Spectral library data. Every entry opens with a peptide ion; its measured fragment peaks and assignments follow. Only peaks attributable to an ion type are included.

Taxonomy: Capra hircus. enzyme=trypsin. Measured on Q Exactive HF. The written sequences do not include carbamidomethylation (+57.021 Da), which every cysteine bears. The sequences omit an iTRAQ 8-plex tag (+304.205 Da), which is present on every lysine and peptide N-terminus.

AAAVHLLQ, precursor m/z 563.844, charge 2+
110.071=100% imm(H)
130.050=4% y1-17
147.077=9% y1
223.155=4% int. HL-28
251.150=5% int. HL
260.161=4% y2
376.246=8% b1
377.727=24% b5^2
434.272=2% b6^2
447.280=9% b2
490.326=3% a3
518.320=45% b3
589.392=6% a4
617.389=58% b4
754.451=4% b5
Assignment confidence: 0.99

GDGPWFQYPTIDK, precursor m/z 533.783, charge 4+
101.071=23% imm(Q)
136.076=100% imm(Y)
159.091=13% imm(W)
362.231=17% b1
451.314=68% y1
477.256=59% b2
566.339=62% y2
631.331=9% b4
679.419=16% y3
780.470=9% y4
789.413=30% a5
799.401=9% b5-18
817.409=48% b5
859.510=8% y5-18
877.531=9% y5
964.471=14% b6
1092.546=15% b7
Assignment confidence: 0.99

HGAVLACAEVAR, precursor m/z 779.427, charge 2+
110.071=37% imm(H)
158.093=10% y1-17
175.119=55% y1
228.135=12% int. GAV
229.130=14% y2-17
246.158=9% y2
345.226=22% y3
361.118=13% int. CAE
414.275=28% a1
442.269=26% b1
499.291=24% b2
570.327=20% b3
669.395=9% b4
705.322=9% y6
776.372=19% y7
889.459=29% y8
988.530=18% y9
1059.560=23% y10
1116.588=100% y11
Assignment confidence: 0.99

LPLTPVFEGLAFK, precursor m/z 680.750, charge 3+
102.055=3% imm(E)
169.134=23% int. PV-28
187.072=4% int. EG
197.129=20% int. PV
249.123=7% int. FE-28
277.118=12% int. FE
305.208=14% whole tag
312.191=6% int. PLT
334.139=11% int. FEG
390.300=10% a1
418.293=100% b1
451.314=32% y1
473.238=5% int. PVFE
508.311=3% int. PLTPV
530.259=3% int. PVFEG
598.382=24% y2
628.430=13% b3
669.425=17% y3
711.464=22% b4-18
729.473=25% b4
839.528=5% y5
925.595=15% b6
1258.719=3% b9
Assignment confidence: 0.99

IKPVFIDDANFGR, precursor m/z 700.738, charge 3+
112.087=10% imm(R-17)
158.092=14% y1-17
169.133=26% int. PV-28
175.119=28% y1
197.128=19% int. PV
215.114=6% y2-17
232.141=9% y2
344.198=15% int. PVF
362.178=9% y3-17
379.208=7% y3
390.298=21% a1
418.293=70% b1
425.799=51% b2^2
474.324=7% b3^2
476.226=9% y4-17
493.254=7% y4
523.859=16% b4^2
564.289=100% y5
597.392=8% b5^2
679.316=63% y6
768.958=8% b8^2
794.342=35% y7
841.953=8% y12^2
850.592=5% b2
907.430=27% y8
1054.493=38% y9
1153.567=15% y10
1233.605=6% y11-17
1250.617=97% y11
Assignment confidence: 0.99